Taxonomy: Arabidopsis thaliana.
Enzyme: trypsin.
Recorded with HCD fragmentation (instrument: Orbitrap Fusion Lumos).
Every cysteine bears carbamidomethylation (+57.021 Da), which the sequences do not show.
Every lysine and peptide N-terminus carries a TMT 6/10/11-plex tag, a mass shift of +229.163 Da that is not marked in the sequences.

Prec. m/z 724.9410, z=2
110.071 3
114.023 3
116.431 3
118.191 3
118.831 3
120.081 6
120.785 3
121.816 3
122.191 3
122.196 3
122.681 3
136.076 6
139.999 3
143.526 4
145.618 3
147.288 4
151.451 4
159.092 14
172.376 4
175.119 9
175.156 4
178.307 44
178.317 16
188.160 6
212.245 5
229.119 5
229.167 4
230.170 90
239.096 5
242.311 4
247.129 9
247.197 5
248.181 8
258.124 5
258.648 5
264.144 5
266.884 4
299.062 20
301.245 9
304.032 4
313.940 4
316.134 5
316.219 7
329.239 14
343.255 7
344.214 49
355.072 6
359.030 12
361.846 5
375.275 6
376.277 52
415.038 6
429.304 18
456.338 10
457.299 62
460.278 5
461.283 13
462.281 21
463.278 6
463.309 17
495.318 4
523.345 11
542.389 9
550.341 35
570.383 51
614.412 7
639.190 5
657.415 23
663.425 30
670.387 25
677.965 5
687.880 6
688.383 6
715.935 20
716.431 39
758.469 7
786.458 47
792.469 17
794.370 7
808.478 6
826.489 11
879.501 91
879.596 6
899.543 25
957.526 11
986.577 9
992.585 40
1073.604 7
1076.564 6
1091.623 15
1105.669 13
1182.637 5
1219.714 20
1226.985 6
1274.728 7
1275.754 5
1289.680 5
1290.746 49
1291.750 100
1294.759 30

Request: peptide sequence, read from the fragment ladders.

The uncharged mass of the precursor at m/z 724.9410 (2+) is 1447.867 Da.

The y series goes from the C-terminus, and its starting value is water plus a proton (19.018):
y1 376.277: +357.259 = K(+229.16)
y2 463.309: +87.032 = S
y3 550.341: +87.032 = S
y4 663.425: +113.084 = L/I
y5 792.469: +129.044 = E
y6 879.501: +87.032 = S
y7 992.585: +113.084 = L/I
y8 1105.669: +113.084 = L/I
Delta mass, final y ion to intact peptide (MH+): 343.21 = N with the terminal +229.16

b ions read from the N-terminal end; the starting point is a proton (1.007):
b1 344.214: +343.207 = N with the terminal +229.16
b2 457.299: +113.085 = L/I
b3 570.383: +113.084 = L/I
b4 657.415: +87.032 = S
b5 786.458: +129.043 = E
b6 899.543: +113.085 = L/I
b7 986.577: +87.034 = S
b8 1073.604: +87.027 = S
Step from the final b ion to the whole peptide (MH+ - H2O): 357.26 = K(+229.16)

The peptide that matches is NLISEISSK, with a calculated mass of 1447.865 Da. Caveat: nothing in these steps tells L from I.

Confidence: near certain, 99%
Peak identities:
m/z 230.170: cleaved tag
m/z 316.219: a1
m/z 344.214: b1
m/z 376.277: y1
m/z 429.304: a2
m/z 457.299: b2
m/z 463.309: y2
m/z 542.389: a3
m/z 550.341: y3
m/z 570.383: b3
m/z 657.415: b4
m/z 663.425: y4
m/z 715.935: p-H2O^2
m/z 716.431: p-NH3^2
m/z 786.458: b5
m/z 792.469: y5
m/z 879.501: y6
m/z 899.543: b6
m/z 986.577: b7
m/z 992.585: y7
m/z 1073.604: b8
m/z 1105.669: y8